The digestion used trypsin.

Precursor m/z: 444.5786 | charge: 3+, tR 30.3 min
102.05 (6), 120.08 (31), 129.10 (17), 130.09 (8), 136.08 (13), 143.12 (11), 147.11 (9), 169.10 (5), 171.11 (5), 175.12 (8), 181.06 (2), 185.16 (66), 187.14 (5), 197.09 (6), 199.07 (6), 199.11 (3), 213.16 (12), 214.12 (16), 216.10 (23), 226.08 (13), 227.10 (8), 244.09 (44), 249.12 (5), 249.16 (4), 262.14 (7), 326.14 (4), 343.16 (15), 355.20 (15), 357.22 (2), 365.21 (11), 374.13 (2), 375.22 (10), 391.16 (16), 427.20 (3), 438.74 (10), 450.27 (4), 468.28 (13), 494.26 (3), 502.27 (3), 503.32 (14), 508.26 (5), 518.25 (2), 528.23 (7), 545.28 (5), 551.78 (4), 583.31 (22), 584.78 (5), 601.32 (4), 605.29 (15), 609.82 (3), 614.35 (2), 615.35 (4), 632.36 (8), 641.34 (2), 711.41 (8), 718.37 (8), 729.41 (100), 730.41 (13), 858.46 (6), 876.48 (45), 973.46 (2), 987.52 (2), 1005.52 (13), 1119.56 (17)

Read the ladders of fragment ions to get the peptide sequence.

In neutral form, the 3+ precursor at m/z 444.5786 has a mass of 1330.714 Da.

y series, read from the C-terminus, beginning at water plus a proton (19.018):
y1 147.11: +128.09 = K
y2 262.14: +115.03 = D
y3 375.22: +113.08 = L/I
y4 503.32: +128.10 = K
y5 632.36: +129.04 = E
y6 729.41: +97.05 = P
y7 876.48: +147.07 = F
y8 1005.52: +129.04 = E
Remaining mass between the last y ion and MH+: 326.20 = an unread stretch

That gives <gap 326.20>EFPEKLDK; these steps do not settle the rest. Mass does not tell L from I, so L stands for either.

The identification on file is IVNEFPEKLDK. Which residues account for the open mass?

Gap 326.20 -> IVN (326.195)
Its calculated mass is 1330.713 Da, and the precursor gives 1330.714.

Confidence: confident
Peak identities:
102.05 → imm(E)
120.08 → imm(F)
129.10 → y(1)-H2O
130.09 → y(1)-NH3
147.11 → y(1)
185.16 → a(2)
199.11 → int PE-CO
213.16 → b(2)
214.12 → int VN
216.10 → int NE-CO
226.08 → int NE-H2O
227.10 → int PE
244.09 → int NE
262.14 → y(2)
343.16 → int VNE
355.20 → int PEK
357.22 → y(3)-H2O
365.21 → y(6)++
375.22 → y(3)
391.16 → int NEF
438.74 → y(7)++
468.28 → int PEKL
494.26 → y(8)-H2O++
502.27 → int FPEK
503.32 → y(4)
551.78 → y(9)-NH3++
583.31 → int PEKLD
609.82 → y(10)++
614.35 → y(5)-H2O
632.36 → y(5)
711.41 → y(6)-H2O
729.41 → y(6)
876.48 → y(7)
987.52 → y(8)-H2O
1005.52 → y(8)